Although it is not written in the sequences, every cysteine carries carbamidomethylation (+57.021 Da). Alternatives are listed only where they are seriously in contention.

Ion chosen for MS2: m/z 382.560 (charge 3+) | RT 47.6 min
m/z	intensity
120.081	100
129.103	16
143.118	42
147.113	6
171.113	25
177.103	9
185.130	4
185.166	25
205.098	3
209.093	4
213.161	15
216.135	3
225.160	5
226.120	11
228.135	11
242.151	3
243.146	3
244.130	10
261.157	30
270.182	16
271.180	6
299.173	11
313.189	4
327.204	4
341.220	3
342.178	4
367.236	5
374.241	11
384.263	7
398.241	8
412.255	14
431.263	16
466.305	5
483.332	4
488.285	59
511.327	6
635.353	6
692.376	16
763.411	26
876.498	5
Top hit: AVVLAGFGGLNK
P(correct): 90%
Formula: C53H88N14O14; Monoisotopic mass: 1144.6604 Da; Share of listed intensity explained: 85%; Source protein: Synaptic vesicle membrane protein VAT-1 homolog-like (VAT1L, Q9HCJ6); Residues: 44-55; Neutral mass: 1144.658 Da; Order taken from the database: A1-V2
Assignments: 120.081 F immonium; 129.103 y1-H2O; 143.118 a2; 147.113 y1; 171.113 b2; 177.103 internal-GF-CO; 185.130 internal-LA; 185.166 internal-VL-CO; 205.098 internal-GF; 213.161 internal-VL; 216.135 y4(2+); 228.135 internal-LN; 242.151 internal-LAG; 243.146 y2-H2O; 244.130 y2-NH3; 261.157 y2; 270.182 b3; 341.220 internal-VLAG; 342.178 internal-GGLN; 374.241 y3; 431.263 y4; 483.332 a6; 488.285 y5; 511.327 b6; 635.353 y6; 692.376 y7; 763.411 y8; 876.498 y9

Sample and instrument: The sample material stems from Homo sapiens. For digestion, trypsin was used. Ions fragmented via HCD.